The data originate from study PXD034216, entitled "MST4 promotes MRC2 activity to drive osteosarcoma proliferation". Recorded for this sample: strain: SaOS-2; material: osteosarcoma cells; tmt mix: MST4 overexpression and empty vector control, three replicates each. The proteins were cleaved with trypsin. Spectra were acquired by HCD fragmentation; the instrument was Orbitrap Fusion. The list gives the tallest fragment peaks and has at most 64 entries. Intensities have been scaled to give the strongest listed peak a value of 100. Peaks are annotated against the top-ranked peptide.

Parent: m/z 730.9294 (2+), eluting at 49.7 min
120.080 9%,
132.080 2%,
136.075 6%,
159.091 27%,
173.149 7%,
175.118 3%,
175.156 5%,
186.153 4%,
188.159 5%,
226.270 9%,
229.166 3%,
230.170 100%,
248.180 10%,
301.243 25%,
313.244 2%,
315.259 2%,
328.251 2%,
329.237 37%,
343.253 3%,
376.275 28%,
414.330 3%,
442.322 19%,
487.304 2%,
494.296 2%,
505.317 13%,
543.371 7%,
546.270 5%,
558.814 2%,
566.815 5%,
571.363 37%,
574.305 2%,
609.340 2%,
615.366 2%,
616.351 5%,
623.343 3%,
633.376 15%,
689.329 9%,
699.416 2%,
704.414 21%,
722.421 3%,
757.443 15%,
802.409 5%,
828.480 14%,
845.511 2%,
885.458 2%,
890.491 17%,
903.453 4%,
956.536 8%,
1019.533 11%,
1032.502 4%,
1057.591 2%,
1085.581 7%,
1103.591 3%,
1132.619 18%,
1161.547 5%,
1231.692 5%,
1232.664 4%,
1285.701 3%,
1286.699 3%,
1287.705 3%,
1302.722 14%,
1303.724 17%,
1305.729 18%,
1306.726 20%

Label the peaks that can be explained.
376.275	y1+ +K(tmt)
505.317	y2+ +E
633.376	y3+ +Q
704.414	y4+ +A
890.491	y5+ +W
1019.533	y6+ +E
1132.619	y7+ +L
566.815	y7++
329.237	b1+ +(tmt)-V
442.322	b2+ +L
571.363	b3+ +E
757.443	b4+ +W
828.480	b5+ +A
956.536	b6+ +Q
1085.581	b7+ +E
487.304	y2-H2O+
615.366	y3-H2O+
616.351	y3-NH3+
301.243	a1+
414.330	a2+
543.371	a3+
1057.591	a7+
722.421	parent-NH3++
159.091	immonium W
230.170	whole tag

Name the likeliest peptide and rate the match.
(tmt)-VLEWAQEK(tmt) (prob. 0.99)

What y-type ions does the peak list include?
y1, y2, y3, y4, y5, y6 and y7.

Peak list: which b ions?
b1, b2, b3, b4, b5, b6 and b7.